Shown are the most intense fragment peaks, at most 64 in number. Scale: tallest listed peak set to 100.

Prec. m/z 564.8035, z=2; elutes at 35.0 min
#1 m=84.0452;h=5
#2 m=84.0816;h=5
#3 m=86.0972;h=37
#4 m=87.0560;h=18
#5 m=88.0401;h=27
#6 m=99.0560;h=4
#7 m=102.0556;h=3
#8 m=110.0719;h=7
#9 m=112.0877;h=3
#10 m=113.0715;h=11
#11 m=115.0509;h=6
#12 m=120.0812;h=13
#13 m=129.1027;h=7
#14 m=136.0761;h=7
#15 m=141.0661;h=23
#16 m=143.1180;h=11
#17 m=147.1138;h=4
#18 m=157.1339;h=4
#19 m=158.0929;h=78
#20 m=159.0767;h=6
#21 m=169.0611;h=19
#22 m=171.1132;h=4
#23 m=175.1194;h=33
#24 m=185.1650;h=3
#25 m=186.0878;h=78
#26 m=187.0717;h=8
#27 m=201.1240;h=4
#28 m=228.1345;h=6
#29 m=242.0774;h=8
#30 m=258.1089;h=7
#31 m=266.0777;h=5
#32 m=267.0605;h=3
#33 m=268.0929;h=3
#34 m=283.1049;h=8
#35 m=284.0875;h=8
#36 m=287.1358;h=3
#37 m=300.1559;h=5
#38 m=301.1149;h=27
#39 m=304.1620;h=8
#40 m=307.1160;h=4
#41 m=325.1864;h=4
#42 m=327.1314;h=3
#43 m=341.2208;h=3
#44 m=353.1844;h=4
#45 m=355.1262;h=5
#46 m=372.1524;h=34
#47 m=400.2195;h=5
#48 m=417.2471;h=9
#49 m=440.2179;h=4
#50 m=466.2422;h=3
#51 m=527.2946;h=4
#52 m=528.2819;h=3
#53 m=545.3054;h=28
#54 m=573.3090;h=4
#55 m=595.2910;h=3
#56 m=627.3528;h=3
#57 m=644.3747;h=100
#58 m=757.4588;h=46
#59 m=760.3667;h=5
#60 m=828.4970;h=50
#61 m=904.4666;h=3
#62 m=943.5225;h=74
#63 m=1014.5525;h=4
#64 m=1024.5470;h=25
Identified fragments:
  175.1194 y1 +R
  304.1620 y2 +E
  417.2471 y3 +L
  545.3054 y4 +Q
  644.3747 y5 +V
  757.4588 y6 +I
  828.4970 y7 +A
  943.5225 y8 +D
  1014.5525 y9 +A
  186.0878 b2 +NA
  301.1149 b3 +D
  372.1524 b4 +A
  287.1358 y2-NH3
  400.2195 y3-NH3
  527.2946 y4-H2O
  528.2819 y4-NH3
  627.3528 y5-NH3
  169.0611 b2-NH3
  283.1049 b3-H2O
  284.0875 b3-NH3
  355.1262 b4-NH3
  87.0560 a1
  158.0929 a2
  159.0767 AD-CO internal
  187.0717 AD internal
  228.1345 VQ internal
  258.1089 ADA internal
  300.1559 DAI internal
  341.2208 IVQ internal
  84.0452 Imm-E-H2O
  86.0972 Imm-L/I
  88.0401 Imm-D
  102.0556 Imm-E
  112.0877 Imm-R-NH3
Candidates, best first:
1) NADAIVQLER: very high
Calculated mass: 1127.5935 Da
Share of listed intensity explained: 80%
Cleavages seen: 9 of 9
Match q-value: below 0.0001
Observed mass: 1127.592 Da

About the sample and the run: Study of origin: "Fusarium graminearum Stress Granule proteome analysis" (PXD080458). The sample analysed here came from Fusarium graminearum. The sample: extract: stress granule-enriched fraction. Enzyme used for proteolysis: trypsin. Instrument for these spectra: Q Exactive.